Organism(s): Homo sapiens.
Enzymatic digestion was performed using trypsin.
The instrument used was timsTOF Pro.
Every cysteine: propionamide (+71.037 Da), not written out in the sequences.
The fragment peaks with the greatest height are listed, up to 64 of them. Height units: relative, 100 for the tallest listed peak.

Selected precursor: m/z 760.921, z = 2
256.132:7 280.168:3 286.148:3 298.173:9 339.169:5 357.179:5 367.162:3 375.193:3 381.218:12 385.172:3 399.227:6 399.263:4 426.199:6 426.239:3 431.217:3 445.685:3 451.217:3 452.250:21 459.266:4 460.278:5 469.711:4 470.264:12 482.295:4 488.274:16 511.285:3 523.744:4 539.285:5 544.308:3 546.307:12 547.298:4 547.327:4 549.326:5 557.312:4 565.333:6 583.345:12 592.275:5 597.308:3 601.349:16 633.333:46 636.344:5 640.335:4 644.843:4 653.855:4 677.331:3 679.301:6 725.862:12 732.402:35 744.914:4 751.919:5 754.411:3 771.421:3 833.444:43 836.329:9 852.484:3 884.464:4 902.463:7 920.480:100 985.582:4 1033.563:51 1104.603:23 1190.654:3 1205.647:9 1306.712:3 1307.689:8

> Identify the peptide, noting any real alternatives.
LTTTALSTVSSGVQR
Chance of being right: 99%

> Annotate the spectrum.
459.266 y4 | 546.307 y5 +S | 633.333 y6 +S | 732.402 y7 +V | 833.444 y8 +T | 920.480 y9 +S | 1033.563 y10 +L | 1104.603 y11 +A | 1205.647 y12 +T | 1306.712 y13 +T | 653.855 y13^2 | 488.274 b5 | 601.349 b6 +L | 286.148 y2-NH3 | 902.463 y9-H2O | 644.843 y13-H2O^2 | 298.173 b3-H2O | 399.227 b4-H2O | 470.264 b5-H2O | 583.345 b6-H2O | 771.421 b8-H2O | 460.278 a5 | 751.919 precursor-H2O^2

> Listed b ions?
b5 and b6.

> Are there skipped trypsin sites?
No, none.

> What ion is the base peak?
m/z: 920.480 | Ion: y9 | Description: the last 9 residues (STVSSGVQR), charge 1+